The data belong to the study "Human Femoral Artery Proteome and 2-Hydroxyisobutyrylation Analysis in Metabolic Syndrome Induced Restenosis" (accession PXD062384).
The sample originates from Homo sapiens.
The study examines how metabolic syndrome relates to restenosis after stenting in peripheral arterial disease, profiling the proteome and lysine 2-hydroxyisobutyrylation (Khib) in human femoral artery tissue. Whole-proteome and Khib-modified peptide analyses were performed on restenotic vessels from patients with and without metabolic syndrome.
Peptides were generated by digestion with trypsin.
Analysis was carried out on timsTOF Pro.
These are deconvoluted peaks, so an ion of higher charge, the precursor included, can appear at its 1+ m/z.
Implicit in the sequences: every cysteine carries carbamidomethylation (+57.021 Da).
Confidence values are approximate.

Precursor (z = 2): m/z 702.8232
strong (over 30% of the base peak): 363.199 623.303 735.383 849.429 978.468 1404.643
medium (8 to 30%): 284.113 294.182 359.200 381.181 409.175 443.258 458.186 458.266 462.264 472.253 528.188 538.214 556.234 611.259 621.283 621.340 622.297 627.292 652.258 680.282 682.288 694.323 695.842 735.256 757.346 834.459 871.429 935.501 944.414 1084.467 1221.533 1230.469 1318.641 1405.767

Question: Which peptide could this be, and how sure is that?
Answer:
#1 EPAEENLCVTSR, firm

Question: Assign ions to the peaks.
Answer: 363.199 y3; 462.264 y4; 622.297 y5; 735.383 y6; 849.429 y7; 978.468 y8; 556.234 b5; 409.175 b4-H2O; 538.214 b5-H2O; 652.258 b6-H2O; 1404.643 parent

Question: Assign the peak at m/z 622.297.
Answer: The peak at m/z 622.297 comes from y5, that is, the last 5 residues (CVTSR), charge 1+.

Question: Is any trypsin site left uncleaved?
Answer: Missed cleavages: none.

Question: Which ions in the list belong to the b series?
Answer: b5.

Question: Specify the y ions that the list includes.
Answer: y3, y4, y5, y6, y7 and y8.